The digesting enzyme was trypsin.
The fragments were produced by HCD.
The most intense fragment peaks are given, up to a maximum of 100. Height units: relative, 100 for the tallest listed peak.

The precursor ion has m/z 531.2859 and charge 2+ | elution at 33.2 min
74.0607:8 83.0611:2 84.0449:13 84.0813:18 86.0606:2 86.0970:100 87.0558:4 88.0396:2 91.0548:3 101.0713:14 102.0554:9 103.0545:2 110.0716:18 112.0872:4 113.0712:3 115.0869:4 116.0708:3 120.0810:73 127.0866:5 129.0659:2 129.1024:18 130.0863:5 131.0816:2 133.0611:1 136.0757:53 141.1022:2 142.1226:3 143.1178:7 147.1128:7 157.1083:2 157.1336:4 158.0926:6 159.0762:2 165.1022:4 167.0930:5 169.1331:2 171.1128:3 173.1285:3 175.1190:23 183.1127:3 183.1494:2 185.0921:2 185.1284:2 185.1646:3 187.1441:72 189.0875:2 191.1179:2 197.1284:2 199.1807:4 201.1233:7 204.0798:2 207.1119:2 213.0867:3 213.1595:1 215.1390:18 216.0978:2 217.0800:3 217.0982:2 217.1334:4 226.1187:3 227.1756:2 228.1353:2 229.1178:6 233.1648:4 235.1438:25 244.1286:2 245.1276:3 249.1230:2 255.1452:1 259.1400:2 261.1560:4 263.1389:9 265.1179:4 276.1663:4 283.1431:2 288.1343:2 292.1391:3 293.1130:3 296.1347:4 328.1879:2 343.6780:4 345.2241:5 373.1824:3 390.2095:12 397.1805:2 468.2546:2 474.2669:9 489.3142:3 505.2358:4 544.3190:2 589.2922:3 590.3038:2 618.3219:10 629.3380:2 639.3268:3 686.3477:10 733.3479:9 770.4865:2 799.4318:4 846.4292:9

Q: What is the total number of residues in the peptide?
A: It contains 9 residues.

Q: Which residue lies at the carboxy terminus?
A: Arginine (R).

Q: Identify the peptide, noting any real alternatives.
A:
  YVLPDEGLR [90%]

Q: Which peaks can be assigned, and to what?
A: y1 = 175.1190; y3 = 345.2241; y4 = 474.2669; y5 = 589.2922; y6 = 686.3477; y6++ = 343.6780; y7 = 799.4318; b2 = 263.1389; y1-H2O = 157.1083; y1-NH3 = 158.0926; b2-H2O = 245.1276; a2 = 235.1438; imm E-H2O = 84.0449; imm L/I = 86.0970; imm D = 88.0396; imm E = 102.0554; imm R-NH3 = 112.0872; imm Y = 136.0757
Looks chimeric with: TLLDIDNTR, charge 2, m/z 530.79; its peaks: b2 = 215.1390; y2 = 276.1663; y3 = 390.2095; y4 = 505.2358; y5 = 618.3219; y6 = 733.3479; y7 = 846.4292